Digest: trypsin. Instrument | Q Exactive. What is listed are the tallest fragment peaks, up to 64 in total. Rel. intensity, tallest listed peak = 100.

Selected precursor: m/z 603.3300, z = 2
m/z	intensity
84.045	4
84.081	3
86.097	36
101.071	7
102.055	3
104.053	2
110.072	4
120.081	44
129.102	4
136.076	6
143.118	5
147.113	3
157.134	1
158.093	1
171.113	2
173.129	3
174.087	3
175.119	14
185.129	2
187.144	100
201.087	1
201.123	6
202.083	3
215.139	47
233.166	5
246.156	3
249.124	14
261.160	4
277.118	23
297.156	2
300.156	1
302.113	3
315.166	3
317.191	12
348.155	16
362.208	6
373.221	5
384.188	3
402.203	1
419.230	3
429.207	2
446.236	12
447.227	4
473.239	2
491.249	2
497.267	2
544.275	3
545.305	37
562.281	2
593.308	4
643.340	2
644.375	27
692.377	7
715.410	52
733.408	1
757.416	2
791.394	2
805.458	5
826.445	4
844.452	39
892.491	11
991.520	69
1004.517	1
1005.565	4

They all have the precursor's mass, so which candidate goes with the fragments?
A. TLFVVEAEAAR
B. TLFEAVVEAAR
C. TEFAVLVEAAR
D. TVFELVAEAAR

B fits best.

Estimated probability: 0.99
Fragment matches: 187.144: a2+; 991.520: y9+; 715.410: y7+; 215.139: b2+; 120.081: Imm-F; 844.452: y8+; 545.305: y5+; 86.097: Imm-L/I; 644.375: y6+; 277.118: int FE; 348.155: int FEA; 249.124: int FE-CO; 175.119: y1+; 446.236: y4+; 317.191: y3+; 362.208: b3+; 143.118: int AV-CO; 233.166: int LF-CO; 261.160: int LF; 447.227: int FEAV; 84.045: Imm-E-H2O; 826.445: y8-H2O+; 102.055: Imm-E; 246.156: y2+; 544.275: b5-H2O+; 643.340: b6-H2O+; 171.113: int AV; 562.281: b5+; 491.249: b4+; 473.239: b4-H2O+; 429.207: y4-NH3+; 201.087: int EA; 158.093: y1-NH3+; 300.156: int EAV
Likely interfering peptide: NSLSIVSSMLR (2+), giving 202.083: b2+; 315.166: b3+; 593.308: y5+; 692.377: y6+; 805.458: y7+; 892.491: y8+